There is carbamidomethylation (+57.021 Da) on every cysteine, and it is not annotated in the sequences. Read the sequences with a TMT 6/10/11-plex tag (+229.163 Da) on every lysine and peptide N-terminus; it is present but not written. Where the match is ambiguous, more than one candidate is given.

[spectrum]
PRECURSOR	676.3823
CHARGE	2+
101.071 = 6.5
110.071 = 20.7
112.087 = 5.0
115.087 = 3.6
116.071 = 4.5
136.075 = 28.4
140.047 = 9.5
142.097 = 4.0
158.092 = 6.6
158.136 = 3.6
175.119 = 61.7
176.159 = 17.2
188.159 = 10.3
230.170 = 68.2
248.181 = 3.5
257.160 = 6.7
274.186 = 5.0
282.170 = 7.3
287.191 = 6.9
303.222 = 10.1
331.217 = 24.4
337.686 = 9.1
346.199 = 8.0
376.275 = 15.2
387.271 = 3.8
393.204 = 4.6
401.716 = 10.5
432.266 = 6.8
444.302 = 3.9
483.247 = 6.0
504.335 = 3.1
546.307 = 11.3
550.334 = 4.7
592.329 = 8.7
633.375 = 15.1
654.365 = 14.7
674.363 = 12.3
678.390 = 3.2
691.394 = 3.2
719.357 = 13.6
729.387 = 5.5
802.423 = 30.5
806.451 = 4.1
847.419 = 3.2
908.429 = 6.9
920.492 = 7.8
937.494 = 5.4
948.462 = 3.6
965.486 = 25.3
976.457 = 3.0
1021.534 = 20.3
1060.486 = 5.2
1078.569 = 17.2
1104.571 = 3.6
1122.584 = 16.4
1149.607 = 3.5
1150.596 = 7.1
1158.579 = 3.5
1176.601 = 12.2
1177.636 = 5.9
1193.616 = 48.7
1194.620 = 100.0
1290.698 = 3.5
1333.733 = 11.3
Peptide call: TTNQQYLVR (confident)
Modified residues: only the fixed ones
Formula: C56[13C]4H99N16[15N]O18
Mass error: +3.1 ppm
Share of listed intensity explained: 47%
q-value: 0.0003
Protein's organism: Nematostella vectensis
Precursor neutral mass: 1350.750 Da
Order taken from the database: none
Peak identities: {"175.119": "y1", "274.186": "y2", "387.271": "y3", "550.334": "y4", "678.390": "y5", "806.451": "y6", "920.492": "y7", "1021.534": "y8", "331.217": "b1", "432.266": "b2", "546.307": "b3", "674.363": "b4", "802.423": "b5", "965.486": "b6", "1078.569": "b7", "1177.636": "b8", "158.092": "y1-NH3", "257.160": "y2-NH3", "948.462": "b6-NH3", "303.222": "a1", "937.494": "a6", "101.071": "immonium Q", "112.087": "immonium R-NH3", "136.075": "immonium Y", "230.170": "tag ion"}

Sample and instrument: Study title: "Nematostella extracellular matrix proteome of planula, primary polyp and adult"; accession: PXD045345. The specimen is from Nematostella vectensis. Experimental condition: material: decellularized mesoglea (extracellular matrix). Proteins were cut into peptides with trypsin. Instrument: Q Exactive.